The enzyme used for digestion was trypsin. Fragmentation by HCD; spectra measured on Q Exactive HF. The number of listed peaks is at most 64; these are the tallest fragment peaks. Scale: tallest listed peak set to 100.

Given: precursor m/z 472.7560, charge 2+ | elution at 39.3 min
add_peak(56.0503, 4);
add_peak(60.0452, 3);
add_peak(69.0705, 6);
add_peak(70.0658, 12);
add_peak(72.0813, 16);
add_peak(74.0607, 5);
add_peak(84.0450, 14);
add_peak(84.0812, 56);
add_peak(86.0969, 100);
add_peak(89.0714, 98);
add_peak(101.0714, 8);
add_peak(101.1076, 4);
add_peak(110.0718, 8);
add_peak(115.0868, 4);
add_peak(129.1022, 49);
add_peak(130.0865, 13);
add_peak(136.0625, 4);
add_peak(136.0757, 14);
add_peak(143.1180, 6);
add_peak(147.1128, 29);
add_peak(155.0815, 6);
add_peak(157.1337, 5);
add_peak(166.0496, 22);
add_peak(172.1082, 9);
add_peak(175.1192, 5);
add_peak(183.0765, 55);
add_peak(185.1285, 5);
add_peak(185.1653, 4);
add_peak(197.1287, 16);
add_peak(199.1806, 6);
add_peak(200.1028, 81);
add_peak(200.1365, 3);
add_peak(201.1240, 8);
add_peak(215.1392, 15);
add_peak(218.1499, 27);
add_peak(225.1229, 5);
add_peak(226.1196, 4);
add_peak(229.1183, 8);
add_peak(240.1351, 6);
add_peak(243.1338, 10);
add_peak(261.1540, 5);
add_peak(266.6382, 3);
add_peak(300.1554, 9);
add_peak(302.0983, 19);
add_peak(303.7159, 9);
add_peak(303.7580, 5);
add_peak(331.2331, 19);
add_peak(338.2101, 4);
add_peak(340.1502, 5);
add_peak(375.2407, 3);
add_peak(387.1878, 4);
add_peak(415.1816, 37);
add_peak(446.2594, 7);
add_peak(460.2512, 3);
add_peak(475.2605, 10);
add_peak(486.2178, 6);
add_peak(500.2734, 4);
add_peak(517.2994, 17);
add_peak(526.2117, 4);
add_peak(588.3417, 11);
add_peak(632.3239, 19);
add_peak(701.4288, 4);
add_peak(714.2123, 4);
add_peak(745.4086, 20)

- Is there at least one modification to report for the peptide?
  Negative.

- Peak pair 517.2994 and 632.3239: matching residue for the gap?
  Subtraction gives 115.0245, which matches the residue mass of aspartate (D) (115.0269).

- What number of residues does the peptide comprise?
  9 residues.

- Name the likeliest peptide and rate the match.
  AQLDADIAK
Certainty: 0.99
Next best: n/a

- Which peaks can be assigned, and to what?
  y1 +K (147.1128) | y2 +A (218.1499) | y3 +I (331.2331) | y4 +D (446.2594) | y5 +A (517.2994) | y6 +D (632.3239) | y7 +L (745.4086) | b2 +AQ (200.1028) | y1-H2O (129.1022) | y1-NH3 (130.0865) | y2-NH3 (201.1240) | y5-NH3 (500.2734) | b2-NH3 (183.0765) | a2 (172.1082) | int(IA-CO) (157.1337) | int(IA) (185.1285) | int(LD) (229.1183) | int(LDA) (300.1554) | int(DAD) (302.0983) | int(LDAD) (415.1816) | imm Q-NH3 (84.0450) | imm K-NH3 (84.0812) | imm L/I (86.0969) | imm Q (101.0714) | imm K (101.1076)

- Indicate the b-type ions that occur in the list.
  b2.

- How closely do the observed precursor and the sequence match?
  Error 0.0 ppm vs. calculated m/z 472.7560.